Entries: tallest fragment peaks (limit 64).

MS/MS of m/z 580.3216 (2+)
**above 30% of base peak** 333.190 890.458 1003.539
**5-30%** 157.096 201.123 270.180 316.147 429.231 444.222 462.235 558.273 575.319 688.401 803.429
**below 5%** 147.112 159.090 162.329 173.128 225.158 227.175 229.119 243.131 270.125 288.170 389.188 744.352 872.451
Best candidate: GVISDILEWK (prob. 0.99)
Error: +0.1 ppm; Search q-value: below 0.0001; From protein: Acetyl-CoA carboxylase 2 (ACACB, O00763); Location: 2311-2320; Precursor neutral mass: 1158.629 Da; Residues the ladder does not order: G1-V2
Interpreted peaks:
147.112: y1+
333.190: y2+
462.235: y3+
575.319: y4+
688.401: y5+
803.429: y6+
890.458: y7+
1003.539: y8+
157.096: b2+
270.180: b3+
444.222: y3-H2O+
872.451: y7-H2O+
173.128: internal IS-CO
201.123: internal IS
227.175: internal IL
229.119: internal DI
243.131: internal LE
316.147: internal ISD
429.231: internal ISDI
159.090: W immonium

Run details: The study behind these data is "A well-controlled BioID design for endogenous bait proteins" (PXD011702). The sample was taken from Homo sapiens. The study develops a BioID proximity-labelling design for endogenous p53 in which a T2A-BirA* module is knocked into the TP53 locus and a base editor converts T2A cleavage into a p53-BirA* fusion, giving isogenic control and bait populations. Endogenous-design samples are compared with forced overexpression of p53-BirA* and parental controls by label-free quantification after doxorubicin treatment, in biological triplicate. Experimental condition: strain: HCT116; material: cells; treatment: doxorubicin and biotin; dose: doxorubicin 1 µM; biotin 50 µM; time: 24 h; medium: McCoy's 5A with dialyzed FBS; extract: streptavidin enrichment of biotinylated proteins. Proteins were proteolysed with trypsin. Note that the instrument was Q Exactive. Where isotope peaks gave a fragment's charge, it was converted to its singly charged m/z.